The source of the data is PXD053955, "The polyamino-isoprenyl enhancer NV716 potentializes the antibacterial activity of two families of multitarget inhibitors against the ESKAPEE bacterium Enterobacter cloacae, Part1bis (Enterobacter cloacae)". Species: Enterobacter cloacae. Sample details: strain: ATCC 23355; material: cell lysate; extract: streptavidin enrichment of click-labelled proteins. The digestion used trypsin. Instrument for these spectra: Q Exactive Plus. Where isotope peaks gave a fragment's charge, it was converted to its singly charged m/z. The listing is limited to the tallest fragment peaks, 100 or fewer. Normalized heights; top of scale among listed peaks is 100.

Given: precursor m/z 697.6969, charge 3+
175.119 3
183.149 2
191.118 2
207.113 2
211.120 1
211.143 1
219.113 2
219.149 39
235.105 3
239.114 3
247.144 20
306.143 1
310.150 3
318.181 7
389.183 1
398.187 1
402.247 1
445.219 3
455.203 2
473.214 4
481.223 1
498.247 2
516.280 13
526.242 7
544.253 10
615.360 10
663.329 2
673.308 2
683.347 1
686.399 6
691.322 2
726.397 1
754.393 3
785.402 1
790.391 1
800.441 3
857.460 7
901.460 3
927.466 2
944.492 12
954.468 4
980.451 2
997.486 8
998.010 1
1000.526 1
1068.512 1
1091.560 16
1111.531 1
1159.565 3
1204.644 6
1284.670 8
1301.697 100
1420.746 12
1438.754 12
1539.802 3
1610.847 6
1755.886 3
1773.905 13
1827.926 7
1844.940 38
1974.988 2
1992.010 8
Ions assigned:
175.119,y1
183.149,int. PI-CO
191.118,int. FA-CO
211.120,int. TH-CO
211.143,int. PI
219.113,int. FA
219.149,a2
239.114,int. TH
247.144,b2
306.143,int. AYA
310.150,int. ATH
318.181,b3
402.247,y3
473.214,int. YATH
615.360,y5
686.399,y6
790.391,b7
800.441,y7
857.460,y8
927.466,y9-NH3
944.492,y9
1000.526,b9
1091.560,y10
1204.644,y11
1284.670,y12-NH3
1301.697,y12
1420.746,y13-H2O
1438.754,y13
1539.802,y14
1610.847,y15
1755.886,y16-H2O
1773.905,y16
1827.926,y17-NH3
1844.940,y17
1974.988,y18-NH3
1992.010,y18
First choice: VFAYATHPIFSGNAVNNLR
Match confidence: 99%
PTMs: none
Molecular formula: C96H143N27O26
Mass error: -0.4 ppm
Protein match: Ribose-phosphate pyrophosphokinase (prs, A0A0P8J226)
Taxon: Enterobacter cloacae
Observed mass: 2090.069 Da